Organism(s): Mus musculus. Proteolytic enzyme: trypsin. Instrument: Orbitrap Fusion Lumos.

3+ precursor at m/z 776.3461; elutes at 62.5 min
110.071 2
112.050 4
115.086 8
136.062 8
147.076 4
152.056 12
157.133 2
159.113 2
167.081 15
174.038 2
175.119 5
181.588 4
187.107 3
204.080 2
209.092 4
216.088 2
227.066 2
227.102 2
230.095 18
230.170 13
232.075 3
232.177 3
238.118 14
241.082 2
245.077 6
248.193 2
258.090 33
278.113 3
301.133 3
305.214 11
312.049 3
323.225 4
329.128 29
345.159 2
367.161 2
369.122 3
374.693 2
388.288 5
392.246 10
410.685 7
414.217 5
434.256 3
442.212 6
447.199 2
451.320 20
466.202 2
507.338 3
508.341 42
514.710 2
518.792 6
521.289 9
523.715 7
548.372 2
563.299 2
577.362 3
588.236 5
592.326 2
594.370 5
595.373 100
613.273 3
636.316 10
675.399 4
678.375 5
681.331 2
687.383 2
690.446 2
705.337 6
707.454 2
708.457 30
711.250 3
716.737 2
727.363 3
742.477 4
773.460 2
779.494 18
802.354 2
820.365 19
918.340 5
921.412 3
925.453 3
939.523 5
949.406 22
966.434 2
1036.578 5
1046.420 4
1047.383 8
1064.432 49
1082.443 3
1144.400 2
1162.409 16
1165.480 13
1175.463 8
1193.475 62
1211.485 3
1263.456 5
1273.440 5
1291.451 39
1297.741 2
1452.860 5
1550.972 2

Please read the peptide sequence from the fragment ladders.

In neutral form, the 3+ precursor at m/z 776.3461 has a mass of 2326.016 Da.

y ions, from the C-terminus, starting at water plus a proton (19.018):
y1 451.320: +432.302 = K(+304.21)
y2 508.341: +57.021 = G
y3 595.373: +87.032 = S
y4 708.457: +113.084 = L/I
y5 779.494: +71.037 = A
y6 939.523: +160.029 = C(+57.02)
y7 1036.578: +97.055 = P
From the final y ion to the whole peptide (MH+): 1290.45 = a gap, not read here

b series, N-terminal end first, starting from the mass of a proton (1.007):
b1 392.246: +391.239 = S with the terminal +304.21
b2 521.289: +129.043 = E
b3 636.316: +115.027 = D
b? 918.340: +282.024 = a gap, not read here
b? 1047.383: +129.043 = E
b? 1162.409: +115.026 = D
b? 1291.451: +129.042 = E

Reading, N- to C-terminus: [+304.2071]-SED<282.024>EDEPC[+57.0215]ALSGK[+304.2071] (unresolved stretches are given as masses). Each L may be isoleucine.

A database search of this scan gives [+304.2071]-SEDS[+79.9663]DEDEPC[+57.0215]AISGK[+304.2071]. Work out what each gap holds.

S[+79.9663]D accounts for the 282.024 gap (calc. 282.025).
Its calculated mass is 2326.017 Da, and the precursor gives 2326.016.

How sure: 0.99
Peak labels:
* 204.080 = int C[+57.0215]A-CO
* 209.092 = int EP-H2O
* 227.066 = int ED-H2O
* 227.102 = int EP
* 230.095 = int PC[+57.0215]-CO
* 232.075 = int C[+57.0215]A
* 245.077 = int ED
* 258.090 = int PC[+57.0215]
* 305.214 = whole tag
* 329.128 = int PC[+57.0215]A
* 345.159 = int C[+57.0215]AI
* 392.246 = b1
* 442.212 = int PC[+57.0215]AI
* 451.320 = y1
* 508.341 = y2
* 518.792 = y7²⁺
* 521.289 = b2
* 577.362 = y3-H2O
* 595.373 = y3
* 636.316 = b3
* 690.446 = y4-H2O
* 708.457 = y4
* 779.494 = y5
* 820.365 = b5-H3PO4
* 918.340 = b5
* 939.523 = y6
* 949.406 = b6-H3PO4
* 1036.578 = y7
* 1047.383 = b6
* 1064.432 = b7-H3PO4
* 1144.400 = b7-H2O
* 1162.409 = b7
* 1193.475 = b8-H3PO4
* 1263.456 = a8
* 1273.440 = b8-H2O
* 1291.451 = b8